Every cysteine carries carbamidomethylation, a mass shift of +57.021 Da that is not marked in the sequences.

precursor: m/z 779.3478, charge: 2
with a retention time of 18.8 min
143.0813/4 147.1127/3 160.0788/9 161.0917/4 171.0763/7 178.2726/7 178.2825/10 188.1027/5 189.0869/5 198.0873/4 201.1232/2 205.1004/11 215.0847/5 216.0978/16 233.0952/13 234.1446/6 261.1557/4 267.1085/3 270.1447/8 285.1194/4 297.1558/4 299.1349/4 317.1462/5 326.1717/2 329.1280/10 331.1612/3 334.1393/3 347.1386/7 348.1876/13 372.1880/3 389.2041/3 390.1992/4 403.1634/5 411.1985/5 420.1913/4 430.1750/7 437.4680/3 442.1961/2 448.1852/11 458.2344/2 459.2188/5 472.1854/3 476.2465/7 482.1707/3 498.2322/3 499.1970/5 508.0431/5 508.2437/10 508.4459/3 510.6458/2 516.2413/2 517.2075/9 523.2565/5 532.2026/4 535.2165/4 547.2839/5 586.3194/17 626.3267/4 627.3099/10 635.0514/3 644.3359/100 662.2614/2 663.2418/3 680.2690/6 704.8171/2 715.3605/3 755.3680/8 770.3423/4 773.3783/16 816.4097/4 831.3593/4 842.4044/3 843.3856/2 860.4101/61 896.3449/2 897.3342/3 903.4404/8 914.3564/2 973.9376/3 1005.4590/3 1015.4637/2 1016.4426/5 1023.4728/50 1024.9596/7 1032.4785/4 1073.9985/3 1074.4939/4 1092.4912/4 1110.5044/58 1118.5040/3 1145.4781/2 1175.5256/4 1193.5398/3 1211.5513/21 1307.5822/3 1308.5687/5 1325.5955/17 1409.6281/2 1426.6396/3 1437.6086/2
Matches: {"MTNTSYSEPAQNSK": 0.99}
Modifications: none
Formula: C63H100N18O26S
Monoisotopic mass: 1556.6777 Da
Precursor error: +2.2 ppm
Cleavages seen: 13 of 13
Source protein: Retroelement silencing factor 1 (RESF1, Q9HCM1)
Residues: 429-442
Residues whose order the peaks leave open: none
Peak assignments: 644.34 (y6) | 860.41 (y8) | 1110.50 (y10) | 1023.47 (y9) | 1211.55 (y11) | 1325.60 (y12) | 773.38 (y7) | 216.10 (internal-TN) | 233.10 (b2) | 348.19 (y3) | 448.19 (b4) | 205.10 (a2) | 329.13 (b3-H2O) | 627.31 (y6-NH3) | 517.21 (b5-H2O) | 755.37 (y7-H2O) | 476.25 (y4) | 347.14 (b3) | 430.18 (b4-H2O) | 171.08 (internal-TS-H2O) | 680.27 (b6-H2O) | 234.14 (y2) | 189.09 (internal-TS) | 411.20 (internal-PAQN) | 317.15 (internal-TNT) | 459.22 (y4-NH3) | 188.10 (internal-TN-CO) | 547.28 (y5) | 1308.57 (y12-NH3) | 215.08 (b2-H2O) | 198.09 (internal-TN-H2O) | 297.16 (internal-PAQ) | 770.34 (p-H2O++) | 299.13 (internal-TNT-H2O) | 626.33 (y6-H2O) | 1092.49 (y10-H2O) | 161.09 (internal-TS-CO) | 420.19 (a4) | 535.22 (b5) | 1005.46 (y9-H2O) | 1307.58 (y12-H2O) | 1426.64 (y13) | 842.40 (y8-H2O) | 331.16 (y3-NH3) | 897.33 (b8-NH3) | 498.23 (internal-PAQNS) | 147.11 (y1) | 1193.54 (y11-H2O) | 458.23 (y4-H2O) | 896.34 (b8-H2O) | 843.39 (y8-NH3) | 1409.63 (y13-NH3) | 704.82 (y13-H2O++) | 914.36 (b8)

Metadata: Species in the dataset: Homo sapiens and Mus musculus. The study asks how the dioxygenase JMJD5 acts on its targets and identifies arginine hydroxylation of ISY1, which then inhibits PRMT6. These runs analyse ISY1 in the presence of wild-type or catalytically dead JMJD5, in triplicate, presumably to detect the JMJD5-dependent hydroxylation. Sample conditions: genotype: JMJD5 wild type. Proteolysis: trypsin. Spectra were acquired by HCD fragmentation; the instrument was Orbitrap Fusion Lumos.